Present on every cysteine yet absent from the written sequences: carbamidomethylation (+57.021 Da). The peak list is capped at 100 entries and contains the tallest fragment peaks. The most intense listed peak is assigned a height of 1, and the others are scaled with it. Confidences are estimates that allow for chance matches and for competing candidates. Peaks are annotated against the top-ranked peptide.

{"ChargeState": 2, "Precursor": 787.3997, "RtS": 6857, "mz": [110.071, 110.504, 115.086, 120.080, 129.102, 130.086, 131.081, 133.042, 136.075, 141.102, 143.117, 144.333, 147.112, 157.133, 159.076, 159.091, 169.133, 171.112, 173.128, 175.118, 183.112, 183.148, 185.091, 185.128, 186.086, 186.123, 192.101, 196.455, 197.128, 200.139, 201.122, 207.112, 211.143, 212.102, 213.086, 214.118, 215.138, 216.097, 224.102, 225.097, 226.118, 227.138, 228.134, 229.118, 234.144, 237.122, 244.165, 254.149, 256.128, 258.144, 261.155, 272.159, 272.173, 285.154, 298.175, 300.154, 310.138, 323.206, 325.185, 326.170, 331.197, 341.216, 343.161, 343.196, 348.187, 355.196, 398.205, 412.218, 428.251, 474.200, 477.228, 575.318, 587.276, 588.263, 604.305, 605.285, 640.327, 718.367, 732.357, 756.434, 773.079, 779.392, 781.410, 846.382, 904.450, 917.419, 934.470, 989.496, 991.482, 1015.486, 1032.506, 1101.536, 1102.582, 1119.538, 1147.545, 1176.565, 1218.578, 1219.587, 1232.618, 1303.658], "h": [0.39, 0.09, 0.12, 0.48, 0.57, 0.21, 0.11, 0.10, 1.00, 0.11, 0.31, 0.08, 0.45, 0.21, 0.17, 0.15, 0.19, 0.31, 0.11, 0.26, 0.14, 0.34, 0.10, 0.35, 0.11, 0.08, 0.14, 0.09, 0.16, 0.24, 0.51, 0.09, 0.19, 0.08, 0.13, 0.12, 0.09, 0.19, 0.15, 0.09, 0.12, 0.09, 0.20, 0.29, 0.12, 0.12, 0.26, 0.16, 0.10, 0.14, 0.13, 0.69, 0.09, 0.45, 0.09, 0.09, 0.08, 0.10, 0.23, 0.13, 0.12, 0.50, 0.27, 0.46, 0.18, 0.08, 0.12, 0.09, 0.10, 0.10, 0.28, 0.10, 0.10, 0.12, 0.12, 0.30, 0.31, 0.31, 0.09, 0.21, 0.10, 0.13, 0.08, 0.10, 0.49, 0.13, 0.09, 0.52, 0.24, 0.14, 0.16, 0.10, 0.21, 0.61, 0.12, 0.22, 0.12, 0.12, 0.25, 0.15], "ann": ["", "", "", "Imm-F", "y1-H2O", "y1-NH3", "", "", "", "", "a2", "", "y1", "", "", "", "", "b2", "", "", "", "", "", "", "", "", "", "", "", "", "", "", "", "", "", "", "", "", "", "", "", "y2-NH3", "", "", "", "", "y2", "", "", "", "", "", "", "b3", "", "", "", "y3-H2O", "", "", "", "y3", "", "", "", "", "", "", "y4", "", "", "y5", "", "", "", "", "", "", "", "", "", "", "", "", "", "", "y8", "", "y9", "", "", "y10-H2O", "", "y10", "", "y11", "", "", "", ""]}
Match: AVNLGQGFPDFSPPK
Confidence: high
Close rivals: none in contention
Mods: none
Calculated mass: 1572.7936 Da
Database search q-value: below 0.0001
Protein: Kynurenine--oxoglutarate transaminase 3 (KYAT1, A0A671W3U3)
Protein's organism: Sparus aurata
Neutral mass: 1572.785 Da
Residues the ladder does not order: A1-V2, F8-D10

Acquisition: Sample from Sparus aurata. The sample: material: skin mucus; treatment: hypoxia. Proteolysis was carried out with trypsin. Spectra from Q Exactive.